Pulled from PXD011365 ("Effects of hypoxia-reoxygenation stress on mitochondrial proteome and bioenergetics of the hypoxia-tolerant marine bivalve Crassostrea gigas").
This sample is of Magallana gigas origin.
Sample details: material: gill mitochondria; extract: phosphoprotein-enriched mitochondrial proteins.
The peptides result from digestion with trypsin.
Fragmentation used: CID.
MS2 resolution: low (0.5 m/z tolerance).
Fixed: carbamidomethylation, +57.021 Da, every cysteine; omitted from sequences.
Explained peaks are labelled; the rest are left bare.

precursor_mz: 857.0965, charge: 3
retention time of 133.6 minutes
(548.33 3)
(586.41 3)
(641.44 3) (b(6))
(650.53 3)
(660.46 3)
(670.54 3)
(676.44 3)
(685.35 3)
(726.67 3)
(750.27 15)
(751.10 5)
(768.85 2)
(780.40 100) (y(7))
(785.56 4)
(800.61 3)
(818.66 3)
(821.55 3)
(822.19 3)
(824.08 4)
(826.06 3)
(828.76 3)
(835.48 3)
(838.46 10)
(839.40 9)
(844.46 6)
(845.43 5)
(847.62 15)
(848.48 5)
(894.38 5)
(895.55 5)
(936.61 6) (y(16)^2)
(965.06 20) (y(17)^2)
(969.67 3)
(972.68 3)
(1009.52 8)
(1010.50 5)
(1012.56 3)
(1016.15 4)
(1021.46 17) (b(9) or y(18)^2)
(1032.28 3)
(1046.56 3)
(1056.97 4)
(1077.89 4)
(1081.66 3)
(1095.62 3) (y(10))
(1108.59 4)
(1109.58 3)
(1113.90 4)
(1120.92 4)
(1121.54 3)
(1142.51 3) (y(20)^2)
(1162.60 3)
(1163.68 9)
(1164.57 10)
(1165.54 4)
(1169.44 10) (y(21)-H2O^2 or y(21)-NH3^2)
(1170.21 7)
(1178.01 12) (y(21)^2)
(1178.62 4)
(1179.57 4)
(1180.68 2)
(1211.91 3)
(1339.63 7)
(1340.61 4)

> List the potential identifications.
TIAEIIGYCNHMAAEDPLLNPVK (secure)